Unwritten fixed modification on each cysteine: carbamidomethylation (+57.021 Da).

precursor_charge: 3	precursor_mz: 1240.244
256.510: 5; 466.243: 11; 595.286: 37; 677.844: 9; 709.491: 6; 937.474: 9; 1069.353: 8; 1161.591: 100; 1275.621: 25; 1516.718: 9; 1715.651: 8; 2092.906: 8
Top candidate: IGVHDNEVFQTLYYEAMM(+15.99)TGQNPENLIEQYR (30%) or IGVHDNEVFQTLYYEAM(+15.99)MTGQNPENLIEQYR (25%)
The peaks do not settle the modification site.
Observed mass: 3717.710 Da
Annotated peaks, taking the likeliest candidate: 466.243 (y3); 595.286 (y4); 1161.591 (y9); 1275.621 (y10); 1516.718 (b13)

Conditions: Experimental condition: organism: Helicobacter pylori. The digest was prepared with trypsin.